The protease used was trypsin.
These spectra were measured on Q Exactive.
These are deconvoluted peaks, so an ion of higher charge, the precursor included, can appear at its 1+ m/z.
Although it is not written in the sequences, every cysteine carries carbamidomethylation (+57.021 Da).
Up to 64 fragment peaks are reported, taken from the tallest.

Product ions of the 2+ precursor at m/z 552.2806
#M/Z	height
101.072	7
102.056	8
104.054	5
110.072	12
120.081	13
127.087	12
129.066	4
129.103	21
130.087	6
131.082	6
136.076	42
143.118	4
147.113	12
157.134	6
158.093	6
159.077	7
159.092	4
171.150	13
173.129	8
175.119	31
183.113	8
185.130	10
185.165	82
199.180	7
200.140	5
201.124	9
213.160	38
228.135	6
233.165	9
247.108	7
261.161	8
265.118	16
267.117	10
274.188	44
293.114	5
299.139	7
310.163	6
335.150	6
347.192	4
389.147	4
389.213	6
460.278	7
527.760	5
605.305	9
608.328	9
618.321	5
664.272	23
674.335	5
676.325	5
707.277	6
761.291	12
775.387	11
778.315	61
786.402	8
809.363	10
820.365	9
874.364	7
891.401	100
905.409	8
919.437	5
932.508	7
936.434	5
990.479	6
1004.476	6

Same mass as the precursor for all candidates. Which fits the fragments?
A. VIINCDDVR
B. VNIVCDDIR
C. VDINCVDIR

Selected: A, VIINCDDVR.

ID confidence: 95%
Assignments:
m/z 891.40: y7
m/z 185.17: a2
m/z 778.32: y6
m/z 274.19: y2
m/z 213.16: b2
m/z 175.12: y1
m/z 664.27: y5
m/z 761.29: y6-17
m/z 389.21: y3
m/z 1004.48: y8
m/z 158.09: y1-17
m/z 228.14: internal IN
m/z 200.14: internal IN-28